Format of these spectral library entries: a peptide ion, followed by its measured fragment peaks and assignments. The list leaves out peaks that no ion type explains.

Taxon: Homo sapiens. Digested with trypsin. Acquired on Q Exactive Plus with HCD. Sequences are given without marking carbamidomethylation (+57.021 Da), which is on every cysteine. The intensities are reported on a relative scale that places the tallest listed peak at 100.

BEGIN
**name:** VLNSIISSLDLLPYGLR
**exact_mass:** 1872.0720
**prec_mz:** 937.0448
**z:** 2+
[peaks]
(173.128 3%) "internal SI-28",
(175.119 14%) "y1",
(184.071 8%) "internal NS-18",
(185.165 22%) "a2",
(201.123 5%) "internal SI",
(202.082 14%) "internal NS",
(213.160 31%) "b2",
(228.134 8%) "internal LN",
(296.197 4%) "internal SII-18",
(297.155 26%) "internal LNS-18",
(314.208 4%) "internal SII",
(315.166 27%) "internal LNS",
(327.202 17%) "b3",
(345.224 7%) "y3",
(386.238 3%) "a4",
(396.224 48%) "b4-18",
(414.234 30%) "b4",
(428.250 12%) "internal LNSI",
(499.323 12%) "a5",
(509.308 22%) "b5-18",
(527.319 14%) "b5",
(588.313 15%) "y5-17",
(605.340 100%) "y5",
(623.380 4%) "b6-17",
(640.405 4%) "b6",
(718.424 28%) "y6",
(831.508 48%) "y7",
(946.535 39%) "y8",
(1059.618 24%) "y9",
(1146.651 32%) "y10",
(1215.675 4%) "y11-18",
(1233.683 90%) "y11",
(1328.761 8%) "y12-18",
(1346.767 100%) "y12",
(1459.847 11%) "y13",
(1546.880 9%) "y14",
(1660.919 4%) "y15"
END
Chance of being right: 0.99

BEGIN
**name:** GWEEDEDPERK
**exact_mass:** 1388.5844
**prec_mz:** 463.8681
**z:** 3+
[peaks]
(102.055 21%) "E immonium",
(129.102 15%) "y1-18",
(130.086 5%) "y1-17",
(147.113 9%) "y1",
(159.091 12%) "W immonium",
(213.087 10%) "internal DP",
(216.113 67%) "a2",
(217.082 8%) "internal ED-28",
(227.066 6%) "internal ED-18",
(227.102 4%) "internal PE",
(231.097 13%) "internal EE-28",
(241.082 20%) "internal EE-18",
(244.108 35%) "b2",
(245.076 24%) "internal ED",
(256.153 3%) "y4-18^2+",
(259.093 5%) "internal EE",
(265.158 31%) "y4^2+",
(286.186 3%) "y2-17",
(303.214 18%) "y2",
(322.672 3%) "y5^2+",
(342.092 6%) "internal DED-18",
(360.104 7%) "internal DED",
(378.187 5%) "y6-18^2+",
(383.204 7%) "internal PER",
(387.192 4%) "y6^2+",
(432.254 8%) "y3",
(444.705 5%) "y7^2+",
(500.221 5%) "y8-18^2+",
(509.229 5%) "y8^2+",
(511.297 6%) "y4-18",
(512.284 5%) "y4-17",
(529.309 100%) "y4",
(564.743 9%) "y9-18^2+",
(644.336 15%) "y5",
(773.382 7%) "y6",
(888.400 15%) "y7"
END
Chance of being right: 0.99

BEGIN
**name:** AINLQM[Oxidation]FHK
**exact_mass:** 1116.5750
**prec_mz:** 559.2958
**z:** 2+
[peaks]
(110.072 31%) "H immonium",
(120.081 21%) "F immonium",
(129.102 56%) "y1-18",
(130.087 24%) "y1-17",
(147.113 39%) "y1",
(157.134 100%) "a2",
(185.129 30%) "b2",
(266.161 10%) "y2-18",
(284.172 15%) "y2",
(299.170 18%) "b3",
(431.241 5%) "y3",
(514.277 9%) "y4-64",
(578.278 9%) "y4",
(642.332 8%) "y5-64",
(689.308 7%) "y5-17",
(706.332 12%) "y5",
(869.465 26%) "y7-64",
(916.434 6%) "y7-17",
(933.462 20%) "y7"
END
Chance of being right: 0.99

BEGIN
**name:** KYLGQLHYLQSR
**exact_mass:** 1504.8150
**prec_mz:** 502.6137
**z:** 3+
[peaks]
(101.071 25%) "Q immonium",
(110.071 74%) "H immonium",
(136.076 59%) "Y immonium",
(175.119 46%) "y1",
(299.171 27%) "internal LGQ",
(390.209 18%) "y3",
(402.211 32%) "y6^2+",
(458.752 12%) "y7^2+",
(551.293 32%) "y9^2+",
(607.835 36%) "y10^2+",
(657.356 15%) "b11-18^2+",
(666.356 100%) "y5",
(689.369 22%) "y11^2+",
(703.410 11%) "b6",
(803.415 78%) "y6",
(916.499 32%) "y7",
(1101.584 28%) "y9"
END
Chance of being right: 0.99